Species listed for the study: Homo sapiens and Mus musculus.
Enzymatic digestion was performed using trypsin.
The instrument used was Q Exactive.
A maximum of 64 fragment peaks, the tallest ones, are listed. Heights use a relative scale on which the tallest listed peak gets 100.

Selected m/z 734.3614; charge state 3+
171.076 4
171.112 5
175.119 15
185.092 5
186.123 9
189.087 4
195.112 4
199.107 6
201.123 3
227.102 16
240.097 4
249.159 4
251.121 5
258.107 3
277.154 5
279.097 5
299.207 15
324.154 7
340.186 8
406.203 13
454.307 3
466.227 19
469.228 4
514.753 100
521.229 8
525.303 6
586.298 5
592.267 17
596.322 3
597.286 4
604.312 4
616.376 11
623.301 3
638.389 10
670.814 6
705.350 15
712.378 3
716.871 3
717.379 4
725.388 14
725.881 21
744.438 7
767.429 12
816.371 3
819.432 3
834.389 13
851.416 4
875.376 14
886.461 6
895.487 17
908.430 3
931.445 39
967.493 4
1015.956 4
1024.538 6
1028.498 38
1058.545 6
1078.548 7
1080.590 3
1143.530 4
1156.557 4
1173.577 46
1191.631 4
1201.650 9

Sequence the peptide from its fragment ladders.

Precursor m/z 734.3614 at 3+ works out to 2200.062 Da neutral mass.

The y series goes from the C-terminus, and its starting value is water plus a proton (19.018):
y1 175.119: +156.101 = R
y? 406.203: +231.084 = possibly C + Q
y? 521.229: +115.026 = D
y? 592.267: +71.038 = A
y? 705.350: +113.083 = L/I
y? 834.389: +129.039 = E
y? 931.445: +97.056 = P
y? 1028.498: +97.053 = P
y? 1143.530: +115.032 = D
From the last y ion up to MH+: 1057.54 = an unassigned stretch

Take a proton (1.007) as the start and read the b series from the N-terminus:
b2 186.123: +185.116 = possibly G + K
b3 299.207: +113.084 = L/I
b5 525.303: +226.096 = possibly E + P
b6 638.389: +113.086 = L/I
b7 767.429: +129.040 = E
b8 895.487: +128.058 = Q
b9 1058.545: +163.058 = Y
b10 1173.577: +115.032 = D

Combined: <gap 185.116>L<gap 226.096>LEQYDPPELAD<gap 231.084>R. These steps give only the mass of each gap. I and L are not distinguished.

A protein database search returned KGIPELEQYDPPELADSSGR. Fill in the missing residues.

Gap 185.116 -> KG (185.116)
Gap 226.096 -> PE (226.095)
Gap 231.084 -> SSG (231.086)
The whole peptide comes to 2200.065 Da, against 2200.062 measured.

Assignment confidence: confident
Fragment annotation: 175.119 y1 | 406.203 y4 | 521.229 y5 | 592.267 y6 | 705.350 y7 | 834.389 y8 | 931.445 y9 | 466.227 y9++ | 1028.498 y10 | 514.753 y10++ | 1143.530 y11 | 186.123 b2 | 299.207 b3 | 525.303 b5 | 638.389 b6 | 767.429 b7 | 895.487 b8 | 1058.545 b9 | 1173.577 b10 | 1156.557 b10-NH3 | 171.112 GI internal | 195.112 PP internal | 199.107 PE-CO internal | 227.102 PE internal | 240.097 EQ-H2O internal | 258.107 EQ internal | 279.097 YD internal | 324.154 PPE internal | 340.186 IPE internal | 469.228 PELE internal | 597.286 PELEQ internal | 623.301 PPELAD internal